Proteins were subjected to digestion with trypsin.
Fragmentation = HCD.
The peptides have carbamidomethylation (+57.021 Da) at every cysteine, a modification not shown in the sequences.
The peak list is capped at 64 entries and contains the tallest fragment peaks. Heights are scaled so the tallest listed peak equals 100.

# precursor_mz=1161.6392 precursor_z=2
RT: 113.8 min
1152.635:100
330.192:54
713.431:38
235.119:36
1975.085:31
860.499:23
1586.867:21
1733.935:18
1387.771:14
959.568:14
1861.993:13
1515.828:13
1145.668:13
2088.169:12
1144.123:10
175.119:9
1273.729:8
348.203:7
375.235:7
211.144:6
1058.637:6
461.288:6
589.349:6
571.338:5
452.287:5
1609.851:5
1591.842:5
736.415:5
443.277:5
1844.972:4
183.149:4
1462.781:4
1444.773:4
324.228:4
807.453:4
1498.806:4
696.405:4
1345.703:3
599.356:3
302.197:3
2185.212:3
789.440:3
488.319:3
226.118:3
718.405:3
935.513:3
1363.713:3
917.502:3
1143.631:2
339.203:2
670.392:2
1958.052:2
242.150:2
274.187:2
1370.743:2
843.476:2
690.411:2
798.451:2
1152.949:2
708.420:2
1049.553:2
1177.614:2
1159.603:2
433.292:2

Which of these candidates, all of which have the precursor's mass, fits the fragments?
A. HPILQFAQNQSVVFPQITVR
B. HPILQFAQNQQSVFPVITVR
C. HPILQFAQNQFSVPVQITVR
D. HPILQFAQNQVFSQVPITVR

Answer: A, HPILQFAQNQSVVFPQITVR.

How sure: 99%
Assignments:
175.119	y1
274.187	y2
375.235	y3
488.319	y4
713.431	y6
860.499	y7
959.568	y8
1058.637	y9
1145.668	y10
1273.729	y11
1387.771	y12
1515.828	y13
1586.867	y14
1733.935	y15
1861.993	y16
1975.085	y17
2088.169	y18
2185.212	y19
235.119	b2
348.203	b3
461.288	b4
589.349	b5
736.415	b6
807.453	b7
935.513	b8
1049.553	b9
1177.614	b10
1363.713	b12
1462.781	b13
1609.851	b14
599.356	y5-NH3
696.405	y6-NH3
843.476	y7-NH3
1370.743	y12-NH3
1498.806	y13-NH3
1844.972	y16-NH3
1958.052	y17-NH3
330.192	b3-H2O
443.277	b4-H2O
571.338	b5-H2O
718.405	b6-H2O
789.440	b7-H2O
917.502	b8-H2O
1159.603	b10-H2O
1345.703	b12-H2O
1444.773	b13-H2O
1591.842	b14-H2O
433.292	a4
708.420	a6
1152.635	p-H2O^2+
183.149	PI-CO internal
211.144	PI internal
226.118	PQ internal
242.150	LQ internal
324.228	PIL internal
339.203	PQI internal
452.287	PILQ internal
670.392	PILQFA internal